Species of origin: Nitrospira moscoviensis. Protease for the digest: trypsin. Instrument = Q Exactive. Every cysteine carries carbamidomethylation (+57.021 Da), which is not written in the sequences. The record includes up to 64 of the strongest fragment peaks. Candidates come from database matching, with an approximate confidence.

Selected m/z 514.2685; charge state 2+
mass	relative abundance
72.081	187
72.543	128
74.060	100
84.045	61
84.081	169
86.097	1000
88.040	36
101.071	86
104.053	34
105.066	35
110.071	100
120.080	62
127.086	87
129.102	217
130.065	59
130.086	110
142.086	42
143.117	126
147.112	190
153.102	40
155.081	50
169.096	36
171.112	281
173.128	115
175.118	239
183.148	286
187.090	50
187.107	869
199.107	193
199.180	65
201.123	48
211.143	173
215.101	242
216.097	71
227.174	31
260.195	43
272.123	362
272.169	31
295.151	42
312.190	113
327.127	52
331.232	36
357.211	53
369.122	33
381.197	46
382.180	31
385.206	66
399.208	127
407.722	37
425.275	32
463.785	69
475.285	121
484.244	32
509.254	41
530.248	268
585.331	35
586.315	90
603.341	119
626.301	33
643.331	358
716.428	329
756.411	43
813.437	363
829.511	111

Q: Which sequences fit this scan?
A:
- DVGLIMSHR | confident

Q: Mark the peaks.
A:
ion	m/z
imm V	72.081
imm L/I	86.097
a1	88.040
imm M	104.053
imm H	110.071
int GL-CO	143.117
int GL	171.112
y1	175.118
a2	187.107
int LI-CO	199.180
b2	215.101
int LI	227.174
b3	272.123
y2-NH3	295.151
a4	357.211
y3-H2O	381.197
y3-NH3	382.180
b4	385.206
y3	399.208
y4	530.248
y5-NH3	626.301
y5	643.331
y6	756.411
y7	813.437
Another precursor seems to contribute: TPIIQGSALK, charge 2, m/z 514.31; its peaks: y1 147.112, b2 199.107, y2 260.195, b3 312.190, y3 331.232, b4 425.275, y5 475.285, y6 603.341, y7 716.428, y8 829.511